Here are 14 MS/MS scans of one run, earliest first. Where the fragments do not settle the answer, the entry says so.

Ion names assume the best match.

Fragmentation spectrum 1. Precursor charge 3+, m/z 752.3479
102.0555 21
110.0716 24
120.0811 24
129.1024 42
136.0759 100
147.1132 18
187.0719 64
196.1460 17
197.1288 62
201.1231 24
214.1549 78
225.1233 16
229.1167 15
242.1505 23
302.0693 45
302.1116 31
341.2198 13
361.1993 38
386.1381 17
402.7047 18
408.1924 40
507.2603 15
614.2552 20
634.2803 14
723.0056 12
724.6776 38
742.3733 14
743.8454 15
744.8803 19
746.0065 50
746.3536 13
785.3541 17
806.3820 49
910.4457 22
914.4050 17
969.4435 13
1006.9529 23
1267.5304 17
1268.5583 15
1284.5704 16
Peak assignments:
- y(1) +K, 147.11
- y(3) +NM(+15.99), 408.19
- y(4) +V, 507.26
- y(7) +GNQ, 806.38
- y(8) +Y, 969.44
- b(2) +QL, 242.15
- y(1)-18, 129.10
- y(11)-17, 1267.53
- b(2)-17, 225.12
- b(8)-18^2+, 402.70
- b(12)-17^2+, 634.28
- a(2), 214.15
- precursor-17^3+, 746.01
- internal-GE, 187.07
- internal-SI, 201.12
- imm. E, 102.06
- imm. H, 110.07
- imm. F, 120.08
- imm. Y, 136.08
Likeliest peptide: QLGEGSIHFGEEYGNQVNM(+15.99)K at M+2 (good)
PTMs: oxidation on M19 | Chemical formula: C96H145N27O34S

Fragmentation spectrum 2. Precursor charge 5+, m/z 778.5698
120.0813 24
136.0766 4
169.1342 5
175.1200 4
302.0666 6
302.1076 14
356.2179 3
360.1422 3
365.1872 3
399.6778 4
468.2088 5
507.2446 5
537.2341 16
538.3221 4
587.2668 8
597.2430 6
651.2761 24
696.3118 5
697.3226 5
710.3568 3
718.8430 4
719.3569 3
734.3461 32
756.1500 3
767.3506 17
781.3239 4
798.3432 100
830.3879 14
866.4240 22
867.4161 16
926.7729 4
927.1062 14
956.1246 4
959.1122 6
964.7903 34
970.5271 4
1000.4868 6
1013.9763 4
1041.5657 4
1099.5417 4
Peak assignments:
- y(3) +M(+15.99)AK, 365.19
- y(5) +GD, 537.23
- y(6) +N, 651.28
- y(7) +F, 798.34
- y(7)^2+, 399.68
- b(4), 468.21
- b(5) +E, 597.24
- b(6) +V, 696.31
- b(7) +A, 767.35
- b(8) +V, 866.42
- b(25)^3+, 926.77
- b(26)^3+ +N, 964.79
- y(7)-64, 734.35
- y(7)-17, 781.32
- internal-EET, 360.14
- imm. F, 120.08
- imm. Y, 136.08
- b(25)^3+ isotope, 927.11
Likeliest peptide: AC(+57.02)VHEVAVPNDYTPTKEETIHGTLDNPVFNGDM(+15.99)AK at M+3 (good)
PTMs: carbamidomethylation on C2 and oxidation on M33 | Chemical formula: C167H257N45O58S2

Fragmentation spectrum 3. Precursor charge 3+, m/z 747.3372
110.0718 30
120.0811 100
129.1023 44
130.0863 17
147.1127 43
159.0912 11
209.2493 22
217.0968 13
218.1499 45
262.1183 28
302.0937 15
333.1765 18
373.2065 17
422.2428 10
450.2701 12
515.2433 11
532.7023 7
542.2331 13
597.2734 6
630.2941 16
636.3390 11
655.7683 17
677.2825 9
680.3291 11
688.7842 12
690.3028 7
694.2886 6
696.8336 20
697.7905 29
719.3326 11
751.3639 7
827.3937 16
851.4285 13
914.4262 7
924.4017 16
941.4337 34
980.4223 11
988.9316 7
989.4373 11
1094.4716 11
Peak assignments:
- y(1) +K, 147.11
- y(3) +PE, 373.21
- y(5) +PC(+57.02), 630.29
- y(14)^2+, 924.40
- y(15)^2+ +E, 988.93
- b(2) +FN, 262.12
- y(1)-18, 129.10
- y(1)-17, 130.09
- y(15)-17^2+, 980.42
- imm. F, 120.08
- imm. W, 159.09
- y(15)^2+ isotope, 989.44
Likeliest peptide: FNEDM(+15.99)QTRPWWTPC(+57.02)PEK at M+2 (tentative); alternatively FNEDMQTRPWW(+15.99)TPC(+57.02)PEK at M+2 (speculative); alternatively FNEDMQTRPW(+15.99)WTPC(+57.02)PEK at M+2 (speculative)
The doubt is over which residue is modified.

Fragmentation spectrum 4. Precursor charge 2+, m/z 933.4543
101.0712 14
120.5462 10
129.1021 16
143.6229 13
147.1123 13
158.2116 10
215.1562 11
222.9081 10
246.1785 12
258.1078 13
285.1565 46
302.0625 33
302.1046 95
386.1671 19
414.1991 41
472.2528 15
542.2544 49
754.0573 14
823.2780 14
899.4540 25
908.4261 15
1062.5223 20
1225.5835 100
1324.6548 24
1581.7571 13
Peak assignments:
- y(1) +K, 147.11
- y(4) +SHT, 472.25
- y(8), 899.45
- y(9) +Y, 1062.52
- y(10) +Y, 1225.58
- y(11) +V, 1324.65
- y(13) +EQ, 1581.76
- b(2) +(+43.01)-IQ, 285.16
- b(3) +E, 414.20
- b(4) +Q, 542.25
- a(1), 129.10
- internal-QE, 258.11
- internal-QEQ, 386.17
- imm. Q, 101.07
Likeliest peptide: (+43.01)-IQEQVYYGQIESHTK (good)
PTMs: carbamylation on the N-terminus | Chemical formula: C82H124N22O28

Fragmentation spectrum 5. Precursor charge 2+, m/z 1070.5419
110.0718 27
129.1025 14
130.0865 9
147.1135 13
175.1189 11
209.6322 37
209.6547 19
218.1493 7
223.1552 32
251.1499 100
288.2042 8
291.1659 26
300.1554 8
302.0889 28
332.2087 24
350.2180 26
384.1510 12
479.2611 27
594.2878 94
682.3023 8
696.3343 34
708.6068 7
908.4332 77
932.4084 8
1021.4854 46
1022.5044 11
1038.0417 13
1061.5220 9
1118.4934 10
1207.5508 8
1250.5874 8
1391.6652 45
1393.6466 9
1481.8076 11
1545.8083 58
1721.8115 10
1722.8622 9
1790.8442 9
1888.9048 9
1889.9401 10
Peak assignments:
- y(1) +R, 175.12
- y(2) +I, 288.20
- y(13), 1545.81
- b(2) +HL, 251.15
- b(3) +V, 350.22
- b(4) +E, 479.26
- b(5) +D, 594.29
- b(3)-18, 332.21
- a(2), 223.16
- precursor-64^2+, 1038.04
- precursor-17^2+, 1061.52
- imm. H, 110.07
Likeliest peptide: HLVEDPQTLQIAM(+15.99)ETEIR at M+1 (good)
PTMs: oxidation on M13 | Chemical formula: C91H151N25O32S

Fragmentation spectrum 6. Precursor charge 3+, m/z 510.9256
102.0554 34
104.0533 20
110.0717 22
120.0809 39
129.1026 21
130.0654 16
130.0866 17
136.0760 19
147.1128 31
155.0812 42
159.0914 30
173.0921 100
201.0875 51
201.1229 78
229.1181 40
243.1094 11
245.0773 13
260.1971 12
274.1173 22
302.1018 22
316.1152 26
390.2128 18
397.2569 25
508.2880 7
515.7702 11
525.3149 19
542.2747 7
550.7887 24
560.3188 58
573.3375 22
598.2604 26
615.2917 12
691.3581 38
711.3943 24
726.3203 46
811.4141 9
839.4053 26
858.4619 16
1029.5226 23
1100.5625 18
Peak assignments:
- y(1) +K, 147.11
- y(2) +L, 260.20
- y(3) +H, 397.26
- y(4) +Q, 525.31
- y(5) +W, 711.39
- y(6) +F, 858.46
- y(8) +GN, 1029.52
- y(9) +A, 1100.56
- y(9)^2+, 550.79
- b(2) +AE, 201.09
- b(3) +D, 316.12
- y(1)-18, 129.10
- y(1)-17, 130.09
- y(4)-17, 508.29
- y(9)-17^2+, 542.27
- a(2), 173.09
- internal-DL-28, 201.12
- internal-DL, 229.12
- internal-AGN, 243.11
- internal-ED, 245.08
- imm. E, 102.06
- imm. H, 110.07
- imm. F, 120.08
- imm. W, 159.09
Likeliest peptide: AEDLAGNFWQHLK at M+2 (firm)
PTMs: none | Chemical formula: C70H101N19O20

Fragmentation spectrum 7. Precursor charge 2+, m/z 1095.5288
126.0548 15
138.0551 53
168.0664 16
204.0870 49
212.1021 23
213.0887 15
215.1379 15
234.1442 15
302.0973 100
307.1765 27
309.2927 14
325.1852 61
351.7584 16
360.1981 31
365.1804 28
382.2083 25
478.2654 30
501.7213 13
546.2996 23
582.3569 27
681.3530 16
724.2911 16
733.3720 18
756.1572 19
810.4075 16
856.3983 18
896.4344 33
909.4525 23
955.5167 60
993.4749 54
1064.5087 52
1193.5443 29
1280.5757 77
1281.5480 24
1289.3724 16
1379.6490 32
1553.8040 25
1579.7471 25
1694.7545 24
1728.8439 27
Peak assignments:
- y(3) +GQR, 360.20
- y(5) +SV, 546.30
- y(9), 993.47
- y(10) +A, 1064.51
- y(11) +E, 1193.54
- y(12) +S, 1280.58
- y(13) +V, 1379.65
- y(15) +AE, 1579.75
- y(16) +D, 1694.75
- b(2) +NP, 212.10
- b(3) +L, 325.19
- b(4) +G, 382.21
- b(7) +LDA, 681.35
- b(8) +E, 810.41
- b(9) +V, 909.45
- b(3)-18, 307.18
- b(4)-17, 365.18
- b(5)-17, 478.27
Likeliest peptide: NPLGLDAEVSEAGENFSVGQR at M+1 (firm)
PTMs: none | Chemical formula: C92H145N27O35

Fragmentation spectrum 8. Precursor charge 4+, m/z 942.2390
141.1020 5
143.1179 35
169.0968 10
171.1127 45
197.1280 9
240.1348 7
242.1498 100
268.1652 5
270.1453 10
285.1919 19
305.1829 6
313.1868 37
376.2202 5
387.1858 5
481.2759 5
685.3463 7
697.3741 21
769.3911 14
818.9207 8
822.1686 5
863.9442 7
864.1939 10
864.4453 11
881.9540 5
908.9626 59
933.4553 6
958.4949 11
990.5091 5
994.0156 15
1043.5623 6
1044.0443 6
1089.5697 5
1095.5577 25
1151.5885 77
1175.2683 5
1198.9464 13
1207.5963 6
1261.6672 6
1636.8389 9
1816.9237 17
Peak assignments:
- y(3) +TGK, 305.18
- y(4) +A, 376.22
- y(9), 990.51
- y(10) +V, 1089.57
- y(12) +TA, 1261.67
- y(17), 1816.92
- y(17)^2+, 908.96
- y(18)^2+ +V, 958.49
- y(19)^2+ +A, 994.02
- y(22)^2+ +SEV, 1151.59
- y(31)^3+, 1095.56
- y(34)^3+ +APA, 1175.27
- y(35)^3+ +A, 1198.95
- b(2) +AV, 171.11
- b(3) +A, 242.15
- b(4) +A, 313.19
- b(6) +PA, 481.28
- b(32)-18^2+, 1636.84
- a(2), 143.12
- a(4), 285.19
- internal-AP-28, 141.10
- internal-AP, 169.10
- internal-VP, 197.13
- internal-AAP, 240.13
- internal-AVP, 268.17
- internal-EEK, 387.19
Likeliest peptide: AVAAPAPEATEEKVVSEVAVPETEVTAVKEEEVATGK at M+1 (good)
PTMs: none | Chemical formula: C163H270N40O61

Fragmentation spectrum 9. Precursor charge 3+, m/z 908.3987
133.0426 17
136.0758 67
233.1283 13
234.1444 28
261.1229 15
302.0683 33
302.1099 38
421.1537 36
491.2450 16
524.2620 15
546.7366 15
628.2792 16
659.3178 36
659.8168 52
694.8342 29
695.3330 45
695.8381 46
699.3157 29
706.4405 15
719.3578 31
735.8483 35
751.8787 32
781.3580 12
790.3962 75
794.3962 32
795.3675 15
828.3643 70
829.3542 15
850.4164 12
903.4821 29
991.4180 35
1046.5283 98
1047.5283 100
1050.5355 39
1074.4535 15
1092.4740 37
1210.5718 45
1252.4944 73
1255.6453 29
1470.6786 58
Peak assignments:
- y(2) +SK, 234.14
- y(4) +EQ, 491.25
- y(6) +EV, 719.36
- y(7) +A, 790.40
- y(8) +I, 903.48
- y(9) +F, 1050.54
- y(10) +C(+57.02), 1210.57
- y(12) +PY, 1470.68
- y(12)^2+, 735.85
- b(6), 628.28
- b(7) +A, 699.32
- b(8) +E, 828.36
- b(9) +Y, 991.42
- b(10) +T, 1092.47
- b(10)^2+, 546.74
- b(11) +C(+57.02), 1252.49
- b(10)-18, 1074.45
- internal-PY-28, 233.13
- internal-PY, 261.12
- internal-C(+57.02)PY, 421.15
- imm. C(cam), 133.04
- imm. Y, 136.08
Likeliest peptide: RNDGGQAEYTC(+57.02)PYC(+57.02)FIAEVEQSK at M+1 (firm)
PTMs: carbamidomethylation on C11 and carbamidomethylation on C14 | Chemical formula: C115H172N32O41S2

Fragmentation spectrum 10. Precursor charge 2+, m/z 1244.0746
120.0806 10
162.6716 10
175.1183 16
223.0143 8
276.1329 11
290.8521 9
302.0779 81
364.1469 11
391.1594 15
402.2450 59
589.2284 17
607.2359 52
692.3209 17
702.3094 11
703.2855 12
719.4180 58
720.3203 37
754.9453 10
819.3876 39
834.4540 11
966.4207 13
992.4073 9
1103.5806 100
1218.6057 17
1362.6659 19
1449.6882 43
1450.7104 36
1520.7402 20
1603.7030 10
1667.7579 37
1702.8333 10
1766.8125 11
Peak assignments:
- y(1) +R, 175.12
- y(4) +GGI, 402.25
- y(7) +GFI, 719.42
- y(8) +D, 834.45
- y(11) +PTA, 1103.58
- y(12) +D, 1218.61
- y(14) +GS, 1362.67
- y(15) +S, 1449.69
- y(16) +A, 1520.74
- y(17) +M(+15.99), 1667.76
- y(18) +V, 1766.81
- b(3) +TDF, 364.15
- b(5) +QD, 607.24
- b(6) +I, 720.32
- b(7) +V, 819.39
- b(8) +M(+15.99), 966.42
- y(18)-64, 1702.83
- b(5)-18, 589.23
- b(6)-18, 702.31
- b(6)-17, 703.29
- a(6), 692.32
- internal-FQ, 276.13
- internal-DFQ, 391.16
- imm. F, 120.08
Likeliest peptide: TDFQDIVM(+15.99)ASGSDPTADGFIGGIR at M+1 (firm)
PTMs: oxidation on M8 | Chemical formula: C106H164N28O39S

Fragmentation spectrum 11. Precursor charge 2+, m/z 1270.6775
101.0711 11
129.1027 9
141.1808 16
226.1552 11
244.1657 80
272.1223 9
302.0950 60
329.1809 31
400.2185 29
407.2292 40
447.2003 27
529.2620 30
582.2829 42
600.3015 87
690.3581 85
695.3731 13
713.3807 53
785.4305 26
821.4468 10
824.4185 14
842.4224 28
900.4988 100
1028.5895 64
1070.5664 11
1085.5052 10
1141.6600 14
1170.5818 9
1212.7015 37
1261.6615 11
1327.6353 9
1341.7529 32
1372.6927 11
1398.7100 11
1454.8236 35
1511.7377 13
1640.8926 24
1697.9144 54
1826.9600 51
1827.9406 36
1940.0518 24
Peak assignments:
- y(2) +PK, 244.17
- y(3) +Y, 407.23
- y(5) +PW, 690.36
- y(7) +PL, 900.50
- y(8) +K, 1028.59
- y(9) +I, 1141.66
- y(10) +A, 1212.70
- y(11) +E, 1341.75
- y(12) +L, 1454.82
- y(14) +GE, 1640.89
- y(15) +G, 1697.91
- y(16) +E, 1826.96
- y(17) +I, 1940.05
- y(19)^2+ +EA, 1070.57
- b(3) +SLQ, 329.18
- b(4) +A, 400.22
- b(5) +E, 529.26
- b(6) +A, 600.30
- b(7) +I, 713.38
- b(8) +E, 842.42
- b(11) +GGE, 1085.51
- b(13) +LE, 1327.64
- b(15) +AI, 1511.74
- y(1)-18, 129.10
- y(2)-18, 226.16
- b(6)-18, 582.28
- b(7)-18, 695.37
- b(8)-18, 824.42
- precursor-17^2+, 1261.66
- internal-AEA, 272.12
- internal-PWY, 447.20
- imm. Q, 101.07
Likeliest peptide: SLQAEAIEGGELEAIKPLPWYPK at M+1 (firm)
PTMs: none | Chemical formula: C118H183N27O35

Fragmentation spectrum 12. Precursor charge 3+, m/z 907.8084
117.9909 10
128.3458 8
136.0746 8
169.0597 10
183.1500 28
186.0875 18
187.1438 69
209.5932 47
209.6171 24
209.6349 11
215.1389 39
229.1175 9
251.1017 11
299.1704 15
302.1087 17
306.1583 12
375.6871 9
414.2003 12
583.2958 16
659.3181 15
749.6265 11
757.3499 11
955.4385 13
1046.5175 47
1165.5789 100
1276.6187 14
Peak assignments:
- y(8), 955.44
- y(10) +PI, 1165.58
- y(10)^2+, 583.30
- b(2) +AN, 186.09
- b(3) +L, 299.17
- b(2)-17, 169.06
- imm. Y, 136.07
Likeliest peptide: ANLLFQAHFSQLALPISDYNTDLK at M+2 (tentative)

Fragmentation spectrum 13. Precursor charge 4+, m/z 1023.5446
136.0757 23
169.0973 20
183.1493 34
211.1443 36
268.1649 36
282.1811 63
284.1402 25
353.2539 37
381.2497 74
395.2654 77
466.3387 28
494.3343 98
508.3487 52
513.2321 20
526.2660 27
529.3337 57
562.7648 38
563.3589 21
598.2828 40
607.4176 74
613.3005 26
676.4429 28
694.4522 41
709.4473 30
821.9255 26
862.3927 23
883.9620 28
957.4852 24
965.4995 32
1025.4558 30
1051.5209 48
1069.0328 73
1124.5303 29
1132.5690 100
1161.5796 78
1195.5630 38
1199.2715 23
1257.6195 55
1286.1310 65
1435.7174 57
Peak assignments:
- y(5), 529.33
- y(15)^2+, 821.93
- y(20)^2+, 1069.03
- y(27)^2+, 1435.72
- y(27)^3+, 957.49
- y(31)^3+, 1132.57
- y(32)^3+ +S, 1161.58
- y(33)^3+ +I, 1199.27
- b(3) +VPA, 268.16
- b(4) +L, 381.25
- b(5) +L, 494.33
- b(6) +I, 607.42
- b(7) +S, 694.45
- b(7)-18, 676.44
- a(4), 353.25
- a(5), 466.34
- internal-PA, 169.10
- internal-IP-28, 183.15
- internal-IP, 211.14
- internal-PAL, 282.18
- internal-PW, 284.14
- internal-PALL, 395.27
- internal-PALLI, 508.35
- internal-PWIE, 526.27
Likeliest peptide: VPALLISPWIEPGTVLHEPNGPEPTSQFEHSSIPATLK at M+2 (tentative)

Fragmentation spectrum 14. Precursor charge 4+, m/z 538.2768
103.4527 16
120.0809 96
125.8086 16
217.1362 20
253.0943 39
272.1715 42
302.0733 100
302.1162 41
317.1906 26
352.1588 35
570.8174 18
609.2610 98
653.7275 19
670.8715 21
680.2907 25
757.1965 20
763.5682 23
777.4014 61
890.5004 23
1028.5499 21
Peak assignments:
- y(2) +PR, 272.17
- y(6), 777.40
- y(7) +L, 890.50
- y(9)^2+ +IH, 570.82
- y(11)^2+ +SL, 670.87
- b(2) +DH, 253.09
- b(3) +V, 352.16
- b(6) +GEA, 609.26
- b(7) +A, 680.29
- imm. F, 120.08
Likeliest peptide: DHVGEAAESLIHLFC(+57.02)VVPR at M+1 (firm)
PTMs: carbamidomethylation on C15 | Chemical formula: C95H149N27O28S

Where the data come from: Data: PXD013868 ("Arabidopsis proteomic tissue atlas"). Sample species: Arabidopsis thaliana. Sample conditions: strain: Columbia-0; genotype: wild type. Proteolytic enzyme: trypsin. MS2 spectra: HCD, acquired on Q Exactive HF.